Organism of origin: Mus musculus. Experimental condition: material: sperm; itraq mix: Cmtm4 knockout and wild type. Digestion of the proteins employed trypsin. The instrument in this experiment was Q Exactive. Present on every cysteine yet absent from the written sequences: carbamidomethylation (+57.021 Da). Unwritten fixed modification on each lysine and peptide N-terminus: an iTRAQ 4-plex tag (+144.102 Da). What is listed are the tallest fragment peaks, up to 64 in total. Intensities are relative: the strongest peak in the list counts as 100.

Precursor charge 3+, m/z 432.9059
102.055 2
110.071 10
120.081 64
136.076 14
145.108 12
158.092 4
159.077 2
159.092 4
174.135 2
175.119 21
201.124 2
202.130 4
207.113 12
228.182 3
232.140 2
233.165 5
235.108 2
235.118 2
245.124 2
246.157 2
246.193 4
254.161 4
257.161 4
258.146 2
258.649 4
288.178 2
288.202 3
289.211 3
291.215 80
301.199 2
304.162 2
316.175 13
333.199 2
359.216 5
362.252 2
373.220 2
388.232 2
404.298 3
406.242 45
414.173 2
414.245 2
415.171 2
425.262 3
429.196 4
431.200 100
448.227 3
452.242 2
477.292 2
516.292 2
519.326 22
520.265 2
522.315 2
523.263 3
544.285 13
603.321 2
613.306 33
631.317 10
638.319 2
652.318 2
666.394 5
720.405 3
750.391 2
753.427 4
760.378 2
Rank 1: GNDISFIDK
Estimated probability: 99%
Modifications: only the fixed ones; Elemental formula: C52[13C]6H93N13[15N]2O18; Bond coverage: 8 of 8; Protein match: Leucine rich repeat containing 37 (Lrrc37, A2A9H6); Order taken from the database: none
Identified fragments:
ion	m/z
y1 +K	291.215
y2 +D	406.242
y3 +I	519.326
y4 +F	666.394
y5 +S	753.427
b1 +G	202.130
b2 +N	316.175
b3 +D	431.200
b4 +I	544.285
b5 +S	631.317
y2-H2O	388.232
b3-NH3	414.173
b5-H2O	613.306
b6-H2O	760.378
a1	174.135
a2	288.178
a4	516.292
a5	603.321
internal IS	201.124
internal SF-CO	207.113
internal SF	235.108
immonium F	120.081
whole tag	145.108